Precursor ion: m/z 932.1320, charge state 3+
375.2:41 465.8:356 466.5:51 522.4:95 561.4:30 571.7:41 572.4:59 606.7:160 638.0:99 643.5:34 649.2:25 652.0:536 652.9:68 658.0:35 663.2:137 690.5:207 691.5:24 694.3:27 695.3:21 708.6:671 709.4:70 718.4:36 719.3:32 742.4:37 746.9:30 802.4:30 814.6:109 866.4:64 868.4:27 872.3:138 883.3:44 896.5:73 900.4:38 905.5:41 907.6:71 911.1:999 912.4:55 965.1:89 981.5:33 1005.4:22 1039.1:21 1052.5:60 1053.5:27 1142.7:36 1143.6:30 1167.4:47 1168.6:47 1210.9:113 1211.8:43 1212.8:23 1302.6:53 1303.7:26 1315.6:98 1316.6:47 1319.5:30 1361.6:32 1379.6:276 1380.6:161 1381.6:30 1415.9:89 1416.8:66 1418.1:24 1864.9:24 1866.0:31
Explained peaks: y_3 +SLR (375.2) | y_5 +AD (561.4) | y_8 +M[Oxidation]GT (866.4) | y_9 +D (981.5) | y_10 +A (1052.5) | y_11 +D (1167.4) | y_13 +PD (1379.6) | y_14 2+ +I (746.9) | y_17 +IVC[Carbamidomethyl] (1864.9) | b_2 +[TMT6plex]-MK[TMT6plex] (718.4) | b_4 2+ +PD (465.8) | b_5 2+ +I (522.4) | b_6 +V (1142.7) | b_7 +C[Carbamidomethyl] (1302.6) | b_7 2+ (652.0) | b_8 +I (1415.9) | b_8 2+ (708.6) | b_10 2+ +PD (814.6) | b_11 2+ +D (872.3) | b_12 2+ +A (907.6) | b_13 2+ +D (965.1) | b_18 2+ (1210.9) | y_13-H2O (1361.6) | y_13 2+ or a_2 (690.5) | y_10 iso1 (1053.5) | b_6 iso1 (1143.6) | b_7 iso1 (1303.7) | y_13 iso1 (1380.6) | b_8 iso1 (1416.8) | y_17 iso1 (1866.0)
Candidates:
  [TMT6plex]-MK[TMT6plex]PDIVC[Carbamidomethyl]IPDDADM[Oxidation]GTADSLR, probability 99%
Modifications: a TMT 6/10/11-plex tag on the N-terminus, a TMT 6/10/11-plex tag on K2, carbamidomethylation on C7 and oxidation on M14
Formula: C111[13C]8H198N28[15N]2O40S3
Precursor mass error: -0.4 ppm
Share of listed intensity explained: 58%
Bond coverage: 12 of 20
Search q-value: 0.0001
Protein's organism: Homo sapiens
Observed mass: 2793.374 Da

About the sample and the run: Taxon: Homo sapiens. Sample conditions: fraction: 5. Enzyme used for proteolysis: trypsin. Fragmentation: CID; instrument: Orbitrap Fusion Lumos. Expect fragment mass errors of up to 0.5 m/z.